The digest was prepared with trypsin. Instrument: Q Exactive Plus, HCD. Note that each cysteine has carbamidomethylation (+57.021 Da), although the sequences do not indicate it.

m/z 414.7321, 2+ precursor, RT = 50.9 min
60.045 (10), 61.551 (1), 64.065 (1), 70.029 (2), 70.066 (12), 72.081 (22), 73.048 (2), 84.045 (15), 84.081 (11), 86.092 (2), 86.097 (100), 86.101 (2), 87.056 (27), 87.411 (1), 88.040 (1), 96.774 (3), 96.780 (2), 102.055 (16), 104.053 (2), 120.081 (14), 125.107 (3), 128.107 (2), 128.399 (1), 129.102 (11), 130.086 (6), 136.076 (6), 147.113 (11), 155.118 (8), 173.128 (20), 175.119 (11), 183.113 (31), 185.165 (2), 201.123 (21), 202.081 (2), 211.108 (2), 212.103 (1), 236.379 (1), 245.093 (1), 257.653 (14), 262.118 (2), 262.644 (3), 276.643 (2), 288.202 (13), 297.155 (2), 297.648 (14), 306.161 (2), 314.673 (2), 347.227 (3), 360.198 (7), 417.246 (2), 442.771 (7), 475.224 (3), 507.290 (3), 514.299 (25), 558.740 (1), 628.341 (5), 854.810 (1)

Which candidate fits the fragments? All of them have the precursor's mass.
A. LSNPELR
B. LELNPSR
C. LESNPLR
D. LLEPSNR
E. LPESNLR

A, i.e. LSNPELR. Ion types: b and y; matched: 8 for A, 1 for B, 2 for C, 1 for D and 2 for E.

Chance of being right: 0.99
Fragment assignments:
60.045 imm S
70.066 imm P
84.045 imm E-H2O
86.097 imm L/I
87.056 imm N
102.055 imm E
173.128 a2
175.119 y1
183.113 b2-H2O
201.123 b2
202.081 internal SN
212.103 internal NP
257.653 y4(2+)
288.202 y2
297.155 b3-H2O
306.161 y5-NH3(2+)
314.673 y5(2+)
417.246 y3
514.299 y4
628.341 y5